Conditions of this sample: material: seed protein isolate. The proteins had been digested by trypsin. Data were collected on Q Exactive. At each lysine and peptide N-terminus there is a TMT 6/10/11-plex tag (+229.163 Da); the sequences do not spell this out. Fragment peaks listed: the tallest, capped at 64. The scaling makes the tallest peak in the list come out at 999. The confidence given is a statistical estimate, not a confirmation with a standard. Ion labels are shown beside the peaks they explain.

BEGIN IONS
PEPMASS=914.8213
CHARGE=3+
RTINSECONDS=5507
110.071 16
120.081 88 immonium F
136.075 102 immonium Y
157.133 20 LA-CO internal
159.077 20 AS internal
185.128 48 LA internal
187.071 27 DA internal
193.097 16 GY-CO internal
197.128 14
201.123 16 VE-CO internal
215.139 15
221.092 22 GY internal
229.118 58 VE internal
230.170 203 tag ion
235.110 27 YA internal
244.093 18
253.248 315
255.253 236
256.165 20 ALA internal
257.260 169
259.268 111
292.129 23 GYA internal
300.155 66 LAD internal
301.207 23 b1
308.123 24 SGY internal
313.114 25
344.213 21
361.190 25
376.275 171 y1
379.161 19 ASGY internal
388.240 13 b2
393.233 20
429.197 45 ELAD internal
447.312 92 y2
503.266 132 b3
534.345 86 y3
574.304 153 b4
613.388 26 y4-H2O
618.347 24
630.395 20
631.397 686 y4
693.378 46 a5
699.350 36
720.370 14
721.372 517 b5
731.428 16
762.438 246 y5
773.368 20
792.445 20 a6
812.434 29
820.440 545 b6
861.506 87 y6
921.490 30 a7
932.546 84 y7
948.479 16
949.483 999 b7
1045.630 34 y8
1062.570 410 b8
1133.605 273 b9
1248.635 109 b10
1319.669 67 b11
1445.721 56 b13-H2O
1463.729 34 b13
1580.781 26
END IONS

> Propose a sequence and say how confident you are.
ASDAFVELADASGYALAVMPSAK (0.99)

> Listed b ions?
b1, b2, b3, b4, b5, b6, b7, b8, b9, b10, b11 and b13.

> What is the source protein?
Pyruvate decarboxylase 2 (PDC2, P51851, Pisum sativum), residues 67 to 89; it is shared, with other genes numbering 2.